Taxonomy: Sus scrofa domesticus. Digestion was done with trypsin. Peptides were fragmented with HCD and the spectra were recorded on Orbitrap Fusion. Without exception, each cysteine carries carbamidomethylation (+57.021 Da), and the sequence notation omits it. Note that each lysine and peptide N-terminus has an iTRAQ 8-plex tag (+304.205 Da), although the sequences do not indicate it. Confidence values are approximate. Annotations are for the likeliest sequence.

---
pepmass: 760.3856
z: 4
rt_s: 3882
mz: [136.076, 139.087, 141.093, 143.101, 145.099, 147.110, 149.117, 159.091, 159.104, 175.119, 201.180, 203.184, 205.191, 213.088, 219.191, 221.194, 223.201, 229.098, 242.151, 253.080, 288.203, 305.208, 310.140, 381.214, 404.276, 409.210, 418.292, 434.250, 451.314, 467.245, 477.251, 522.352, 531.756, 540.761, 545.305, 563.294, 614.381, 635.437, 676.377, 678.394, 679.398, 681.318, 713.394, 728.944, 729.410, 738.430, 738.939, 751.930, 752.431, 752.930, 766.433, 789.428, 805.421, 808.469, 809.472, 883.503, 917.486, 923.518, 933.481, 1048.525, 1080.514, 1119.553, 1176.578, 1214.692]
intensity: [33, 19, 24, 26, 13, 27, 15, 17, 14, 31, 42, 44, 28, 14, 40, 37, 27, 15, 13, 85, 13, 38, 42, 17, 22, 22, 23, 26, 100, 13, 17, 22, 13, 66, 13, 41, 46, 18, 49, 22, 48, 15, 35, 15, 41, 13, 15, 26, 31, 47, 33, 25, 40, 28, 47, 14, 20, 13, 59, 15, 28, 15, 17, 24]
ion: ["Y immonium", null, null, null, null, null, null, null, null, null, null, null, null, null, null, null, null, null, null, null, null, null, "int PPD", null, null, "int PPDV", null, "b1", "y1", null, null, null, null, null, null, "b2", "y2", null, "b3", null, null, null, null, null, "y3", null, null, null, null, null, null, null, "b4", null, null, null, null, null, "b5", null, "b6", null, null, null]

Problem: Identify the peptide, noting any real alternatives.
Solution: EEIEQM(ox)FAAFPPDVTGNLDYK
Reliability: 0.99

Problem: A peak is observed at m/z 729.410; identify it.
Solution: m/z 729.410, ion y3, the last 3 residues (DYK), charge 1+.

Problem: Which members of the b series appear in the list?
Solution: b1, b2, b3, b4, b5 and b6.

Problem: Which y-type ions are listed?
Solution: y1, y2 and y3.